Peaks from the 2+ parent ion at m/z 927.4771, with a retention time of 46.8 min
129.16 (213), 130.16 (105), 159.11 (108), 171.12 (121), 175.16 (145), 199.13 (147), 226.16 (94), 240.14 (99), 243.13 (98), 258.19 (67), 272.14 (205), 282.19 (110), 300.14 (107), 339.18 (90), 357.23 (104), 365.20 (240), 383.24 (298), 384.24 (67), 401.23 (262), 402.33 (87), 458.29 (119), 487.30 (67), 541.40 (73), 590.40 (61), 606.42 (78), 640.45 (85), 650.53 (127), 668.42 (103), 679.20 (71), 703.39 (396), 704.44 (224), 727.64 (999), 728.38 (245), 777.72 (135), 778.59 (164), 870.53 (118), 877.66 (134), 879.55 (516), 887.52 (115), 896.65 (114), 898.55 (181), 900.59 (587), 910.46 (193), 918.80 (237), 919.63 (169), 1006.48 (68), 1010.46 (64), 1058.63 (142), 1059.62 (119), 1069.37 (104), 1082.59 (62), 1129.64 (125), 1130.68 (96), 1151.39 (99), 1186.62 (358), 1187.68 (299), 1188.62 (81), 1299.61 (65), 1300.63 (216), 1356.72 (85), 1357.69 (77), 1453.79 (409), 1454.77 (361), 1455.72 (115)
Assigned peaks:
171.12,a2
175.16,y1
199.13,b2
272.14,a3 or y2
282.19,b3-H2O
300.14,b3
383.24,b4-H2O
401.23,b4
402.33,b4+i
606.42,y5
640.45,a7
650.53,y12^2 or b7-H2O
668.42,b7
679.20,y13^2
703.39,y6
704.44,y6+i
727.64,y14^2
918.80,p-H2O^2
1010.46,a11
1058.63,y9
1059.62,y9+i
1129.64,y10
1130.68,y10+i
1186.62,y11
1187.68,y11+i
1299.61,y12
1356.72,y13
1357.69,y13+i
1453.79,y14
1454.77,y14+i
Best match: TPTTPGLGAQNLPNGYPR
Reliability: secure, 99%
Alternative assignments: none close
Modified residues: none | Formula: C81H128N24O26 | Precursor error: -1.9 ppm | Bonds covered: 11 of 17 | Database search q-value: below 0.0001 | Source protein: Fibroblast growth factor receptor substrate 2 (Frs2, Q8C180) | Residues: 135-152 | Species: Mus musculus | Neutral mass: 1852.940 Da

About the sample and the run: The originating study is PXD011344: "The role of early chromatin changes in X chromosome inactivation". Sample species: Mus musculus. The study examines the order of chromatin and transcription changes during X chromosome loss of activity, induced by doxycycline-driven Xist expression in female mouse embryonic stem cells. To find HDAC3 interaction partners, anti-FLAG immunoprecipitations from endogenously 3xFLAG-tagged HDAC3 cells were compared with untagged parental cells by label-free mass spectrometry, in five replicates each. Sample details: strain: TX1072 female embryonic stem cell line or derived clone; material: embryonic stem cell nuclear extract; extract: anti-FLAG immunoprecipitation, on-bead digest. Digestion of the proteins employed trypsin. Note that the data were acquired on Orbitrap Fusion with HCD fragmentation. Fragment tolerance: 0.5 m/z.